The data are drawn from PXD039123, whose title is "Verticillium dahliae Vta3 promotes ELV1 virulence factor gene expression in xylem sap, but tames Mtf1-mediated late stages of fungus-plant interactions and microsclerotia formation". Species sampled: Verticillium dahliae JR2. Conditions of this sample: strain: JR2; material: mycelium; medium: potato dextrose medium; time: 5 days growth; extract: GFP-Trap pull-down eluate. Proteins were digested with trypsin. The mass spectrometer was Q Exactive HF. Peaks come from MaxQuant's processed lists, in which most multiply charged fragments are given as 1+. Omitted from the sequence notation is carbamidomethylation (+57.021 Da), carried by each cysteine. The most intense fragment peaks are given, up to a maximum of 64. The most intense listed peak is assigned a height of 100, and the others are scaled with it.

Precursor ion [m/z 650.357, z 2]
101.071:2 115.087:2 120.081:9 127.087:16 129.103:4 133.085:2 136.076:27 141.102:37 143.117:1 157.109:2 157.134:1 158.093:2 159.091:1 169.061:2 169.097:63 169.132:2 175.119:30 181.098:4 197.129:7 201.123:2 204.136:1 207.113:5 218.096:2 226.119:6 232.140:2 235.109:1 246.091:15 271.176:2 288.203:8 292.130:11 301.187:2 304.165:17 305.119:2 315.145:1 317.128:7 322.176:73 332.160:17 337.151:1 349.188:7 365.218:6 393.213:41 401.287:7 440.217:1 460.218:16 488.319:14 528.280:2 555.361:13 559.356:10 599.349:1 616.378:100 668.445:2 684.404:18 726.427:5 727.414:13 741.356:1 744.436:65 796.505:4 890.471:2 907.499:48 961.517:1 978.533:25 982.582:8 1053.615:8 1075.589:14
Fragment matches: Imm-Q (101.07); Imm-Y (136.08); int(PA-CO) (141.10); y1-H2O (157.11); y1-NH3 (158.09); int(PA) (169.10); y1 (175.12); a2 (197.13); int(SL) (201.12); b2-H2O (207.11); int(AY) (235.11); y2-NH3 (271.18); y2 (288.20); int(YQ) (292.13); b3-H2O (304.17); b3 (322.18); int(PAY) (332.16); a4 (365.22); b4 (393.21); y3 (401.29); int(PAYQ) (460.22); y4 (488.32); y5 (559.36); y6-NH3 (599.35); y6 (616.38); y7-H2O (726.43); y7-NH3 (727.41); b7 (741.36); y7 (744.44); y8-NH3 (890.47); y8 (907.50); y9-NH3 (961.52); y9 (978.53); y10 (1075.59)
Putative peptide: (pyro)-QLPAYQGASLIR [secure]
Monoisotopic mass: 1298.6983 Da; Intensity explained: 82%; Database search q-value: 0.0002; Order not shown by the fragments: Q1-L2